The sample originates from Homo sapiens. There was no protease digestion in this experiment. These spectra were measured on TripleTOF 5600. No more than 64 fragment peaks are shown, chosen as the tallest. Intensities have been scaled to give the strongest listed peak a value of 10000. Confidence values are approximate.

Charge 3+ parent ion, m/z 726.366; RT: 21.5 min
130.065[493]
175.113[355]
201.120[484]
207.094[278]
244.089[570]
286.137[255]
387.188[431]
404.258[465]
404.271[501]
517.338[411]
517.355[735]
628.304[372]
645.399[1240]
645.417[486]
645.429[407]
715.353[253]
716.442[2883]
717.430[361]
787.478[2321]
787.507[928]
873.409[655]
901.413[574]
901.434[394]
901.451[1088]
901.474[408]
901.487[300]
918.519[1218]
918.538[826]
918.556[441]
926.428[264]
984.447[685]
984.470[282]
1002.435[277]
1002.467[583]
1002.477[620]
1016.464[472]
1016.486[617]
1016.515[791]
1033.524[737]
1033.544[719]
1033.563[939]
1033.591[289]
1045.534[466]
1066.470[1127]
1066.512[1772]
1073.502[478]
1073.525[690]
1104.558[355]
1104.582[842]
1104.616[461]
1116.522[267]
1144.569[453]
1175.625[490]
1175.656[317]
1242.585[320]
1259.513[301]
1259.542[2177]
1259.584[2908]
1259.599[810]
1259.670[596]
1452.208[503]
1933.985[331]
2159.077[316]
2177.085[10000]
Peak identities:
404.26: y3
517.34: y4
645.40: y5
716.44: y6
787.48: y7
918.52: y8
1033.54: y9
1104.58: y10
1175.63: y11
1933.99: y17
244.09: b2
628.30: b5
715.35: b6
901.41: b7
1002.47: b8
1073.50: b9
1259.58: b11
901.49: y8-NH3
1016.52: y9-NH3
1259.67: y12-NH3
901.47: y16-NH3++
984.45: b8-H2O
873.41: a7
2177.09: precursor
Proposed sequence: NEDLRSWTAADMAAQITKR, 99%
Molecular formula: C91H149N29O31S
Theoretical neutral mass: 2176.0695 Da
Explained intensity: 56%
Bonds covered: 13 of 18
Measured neutral mass: 2176.076 Da
Order not fixed by the main ion series: N1-E2, D3-R5, T17-R19